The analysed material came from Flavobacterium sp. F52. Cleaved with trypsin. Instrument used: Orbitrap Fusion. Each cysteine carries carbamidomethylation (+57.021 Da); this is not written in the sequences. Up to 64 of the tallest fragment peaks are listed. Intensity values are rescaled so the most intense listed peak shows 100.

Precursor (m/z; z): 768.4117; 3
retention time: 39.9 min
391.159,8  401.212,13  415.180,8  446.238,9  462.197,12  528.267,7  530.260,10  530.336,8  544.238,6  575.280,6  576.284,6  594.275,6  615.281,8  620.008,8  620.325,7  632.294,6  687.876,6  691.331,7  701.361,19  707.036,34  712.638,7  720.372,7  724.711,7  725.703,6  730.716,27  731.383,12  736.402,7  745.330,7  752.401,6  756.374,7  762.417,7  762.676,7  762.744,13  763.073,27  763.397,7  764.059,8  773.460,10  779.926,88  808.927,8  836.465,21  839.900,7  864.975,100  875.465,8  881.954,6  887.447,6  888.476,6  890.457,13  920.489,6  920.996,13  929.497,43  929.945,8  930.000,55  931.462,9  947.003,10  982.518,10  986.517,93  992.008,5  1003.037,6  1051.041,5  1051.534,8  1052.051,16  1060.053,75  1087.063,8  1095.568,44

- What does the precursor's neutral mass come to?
  The expression (m/z − 1.00728) × 3 evaluates to 2302.213 Da.

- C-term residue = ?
  Arginine (R)

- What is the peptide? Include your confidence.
  IAFNEGISVEELLDKDNLKR
Conf.: high
Runners-up: n/a

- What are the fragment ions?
  internal-FNE: 391.159
b4: 446.238
internal-AFNE: 462.197
y4: 530.336
b5: 575.280
b6-NH3: 615.281
b6: 632.294
y18+++: 707.036
y19+++: 730.716
y12++: 736.402
y6: 773.460
y13++: 779.926
y14++: 836.465
y15++: 864.975
b16++: 887.447
y16-H2O++: 920.489
y16++: 929.497
y16++ iso1: 930.000
y17++: 986.517
b18-H2O++: 992.008
y18-H2O++: 1051.041
y18-NH3++: 1051.534
y18++: 1060.053
y19-NH3++: 1087.063
y19++: 1095.568